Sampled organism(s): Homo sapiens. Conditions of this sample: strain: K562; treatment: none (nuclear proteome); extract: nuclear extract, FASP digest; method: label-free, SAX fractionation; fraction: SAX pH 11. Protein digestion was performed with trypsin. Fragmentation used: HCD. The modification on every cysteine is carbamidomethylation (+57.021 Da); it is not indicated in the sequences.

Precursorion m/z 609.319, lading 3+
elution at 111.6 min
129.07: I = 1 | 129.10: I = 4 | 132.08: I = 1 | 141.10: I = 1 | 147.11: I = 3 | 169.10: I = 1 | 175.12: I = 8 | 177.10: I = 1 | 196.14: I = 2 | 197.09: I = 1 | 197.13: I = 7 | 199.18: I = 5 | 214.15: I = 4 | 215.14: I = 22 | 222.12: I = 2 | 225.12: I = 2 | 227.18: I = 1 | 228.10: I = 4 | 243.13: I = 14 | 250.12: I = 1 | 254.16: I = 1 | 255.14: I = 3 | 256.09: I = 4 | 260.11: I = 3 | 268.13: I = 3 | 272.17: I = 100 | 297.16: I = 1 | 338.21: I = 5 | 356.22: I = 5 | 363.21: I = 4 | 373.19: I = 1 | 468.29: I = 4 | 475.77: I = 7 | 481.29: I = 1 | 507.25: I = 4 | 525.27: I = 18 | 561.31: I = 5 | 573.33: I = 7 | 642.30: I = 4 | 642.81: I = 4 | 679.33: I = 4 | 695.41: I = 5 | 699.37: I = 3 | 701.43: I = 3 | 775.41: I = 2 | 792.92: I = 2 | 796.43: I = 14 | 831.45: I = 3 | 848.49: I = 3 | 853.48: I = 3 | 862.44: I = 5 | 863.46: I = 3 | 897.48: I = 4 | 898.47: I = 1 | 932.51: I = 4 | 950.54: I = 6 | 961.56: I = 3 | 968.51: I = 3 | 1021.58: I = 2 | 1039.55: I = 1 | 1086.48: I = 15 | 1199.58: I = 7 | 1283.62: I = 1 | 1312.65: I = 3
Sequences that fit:
  EILLGCTAATPPSKDPR, firm, 99%
Formula: C78H132N22O26S
Matched intensity: 60%
Cleavages seen: 10 of 16
Protein match: Lysine-specific demethylase 3A (KDM3A, Q9Y4C1)
Location: 299-315
Species: Homo sapiens
Residues whose order the peaks leave open: E1-I2, G5-T7, P12-D15
Identified fragments: 175.12 = y1; 199.18 = int(IL-CO); 215.14 = a2; 225.12 = b2-H2O; 227.18 = int(IL); 243.13 = b2; 254.16 = y2-H2O; 255.14 = y2-NH3; 272.17 = y2; 338.21 = b3-H2O; 356.22 = b3; 525.27 = int(PPSKD); 642.30 = y12-NH3^2; 642.81 = y12-NH3^2 isotope; 679.33 = y13^2; 699.37 = y6; 796.43 = y7; 897.48 = y8; 968.51 = y9; 1039.55 = y10